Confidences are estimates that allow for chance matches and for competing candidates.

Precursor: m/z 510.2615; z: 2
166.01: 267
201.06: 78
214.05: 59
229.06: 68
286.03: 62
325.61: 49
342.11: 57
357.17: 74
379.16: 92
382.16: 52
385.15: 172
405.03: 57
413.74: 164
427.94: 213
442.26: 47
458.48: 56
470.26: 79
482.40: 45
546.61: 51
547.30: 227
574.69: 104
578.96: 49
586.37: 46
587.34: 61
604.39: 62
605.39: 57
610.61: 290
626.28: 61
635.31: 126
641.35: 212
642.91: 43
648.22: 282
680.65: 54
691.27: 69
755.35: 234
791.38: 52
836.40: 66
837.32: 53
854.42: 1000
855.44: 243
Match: DIGVGAQNVF
Chance of being right: 99%
Modified residues: none | Molecular formula: C45H70N12O15 | Theoretical neutral mass: 1018.5084 Da | Backbone bonds with an ion: 7 of 9 | Protein match: Triosephosphate isomerase (tpi1, P07669) | Residues: 58-67 | Taxon: Schizosaccharomyces pombe | Observed mass: 1018.508 Da | Order not fixed by the main ion series: D1-I2, A6-Q7
Ion assignments:
166.01: 267 "y1"
201.06: 78 "a2"
214.05: 59 "none"
229.06: 68 "b2"
286.03: 62 "b3"
325.61: 49 "none"
342.11: 57 "none"
357.17: 74 "a4"
379.16: 92 "y3"
382.16: 52 "none"
385.15: 172 "b4"
405.03: 57 "none"
413.74: 164 "none"
427.94: 213 "none"
442.26: 47 "b5"
458.48: 56 "none"
470.26: 79 "none"
482.40: 45 "none"
546.61: 51 "none"
547.30: 227 "none"
574.69: 104 "none"
578.96: 49 "none"
586.37: 46 "none"
587.34: 61 "none"
604.39: 62 "none"
605.39: 57 "none"
610.61: 290 "none"
626.28: 61 "none"
635.31: 126 "y6"
641.35: 212 "b7"
642.91: 43 "none"
648.22: 282 "none"
680.65: 54 "none"
691.27: 69 "none"
755.35: 234 "b8"
791.38: 52 "y8"
836.40: 66 "b9-H2O"
837.32: 53 "none"
854.42: 1000 "b9"
855.44: 243 "b9 isotope"

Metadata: The specimen is from Schizosaccharomyces pombe OY26. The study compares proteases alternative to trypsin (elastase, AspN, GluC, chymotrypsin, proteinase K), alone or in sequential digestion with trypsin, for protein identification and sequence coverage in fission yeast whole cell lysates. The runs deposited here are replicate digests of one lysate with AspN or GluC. Sample details: strain: oy26; material: whole cell lysate; extract: in-gel digest with AspN. Enzymatic digestion was performed using Asp-N. Acquisition details: instrument LTQ Orbitrap Elite, fragmentation CID. MS2 resolution: low (0.5 m/z tolerance).